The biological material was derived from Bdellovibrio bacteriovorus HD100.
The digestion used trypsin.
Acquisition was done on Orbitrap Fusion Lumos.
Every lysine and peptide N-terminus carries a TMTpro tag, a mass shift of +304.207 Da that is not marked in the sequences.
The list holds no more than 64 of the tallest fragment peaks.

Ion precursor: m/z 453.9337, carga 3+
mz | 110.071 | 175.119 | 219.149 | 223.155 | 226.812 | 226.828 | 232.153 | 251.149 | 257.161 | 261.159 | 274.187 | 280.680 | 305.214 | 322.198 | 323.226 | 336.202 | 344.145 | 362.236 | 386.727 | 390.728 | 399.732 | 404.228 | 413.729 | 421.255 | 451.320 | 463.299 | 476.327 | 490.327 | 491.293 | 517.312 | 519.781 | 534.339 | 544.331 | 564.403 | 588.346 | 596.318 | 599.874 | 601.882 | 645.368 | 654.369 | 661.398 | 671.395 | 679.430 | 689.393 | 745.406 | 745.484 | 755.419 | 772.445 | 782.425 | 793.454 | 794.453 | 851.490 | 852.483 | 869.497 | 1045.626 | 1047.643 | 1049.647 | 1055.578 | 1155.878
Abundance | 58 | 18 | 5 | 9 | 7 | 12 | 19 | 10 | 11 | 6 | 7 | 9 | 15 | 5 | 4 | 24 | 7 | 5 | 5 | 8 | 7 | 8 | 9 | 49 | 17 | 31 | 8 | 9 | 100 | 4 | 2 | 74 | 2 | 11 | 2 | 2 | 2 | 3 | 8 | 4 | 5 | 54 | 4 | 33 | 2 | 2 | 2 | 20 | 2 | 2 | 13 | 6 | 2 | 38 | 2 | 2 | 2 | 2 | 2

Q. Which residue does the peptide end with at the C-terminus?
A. Arginine, R.

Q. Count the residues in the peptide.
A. 8 residues long.

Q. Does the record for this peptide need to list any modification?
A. None.

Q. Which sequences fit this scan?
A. WPTHLFVR (confidence 99%)

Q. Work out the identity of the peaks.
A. 110.071 is immonium H | 175.119 is y1 | 223.155 is int HL-CO | 251.149 is int HL | 257.161 is y2-NH3 | 261.159 is int LF | 274.187 is y2 | 305.214 is cleaved tag | 336.202 is y5++ | 386.727 is y6++ | 404.228 is y3-NH3 | 413.729 is b4++ | 421.255 is y3 | 463.299 is a1 | 491.293 is b1 | 517.312 is y4-NH3 | 534.339 is y4 | 588.346 is b2 | 596.318 is int PTHLF | 654.369 is y5-NH3 | 661.398 is a3 | 671.395 is y5 | 689.393 is b3 | 755.419 is y6-NH3 | 772.445 is y6 | 851.490 is y7-H2O | 869.497 is y7

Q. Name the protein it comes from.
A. Putative glutamine transport system permease protein GlnP (glnP, Q6MPM4), residues 57 to 64.

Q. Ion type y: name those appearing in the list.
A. y1, y2, y3, y4, y5, y6 and y7.

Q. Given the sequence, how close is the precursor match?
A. theoretical_mz=453.9334; error=+0.7 ppm.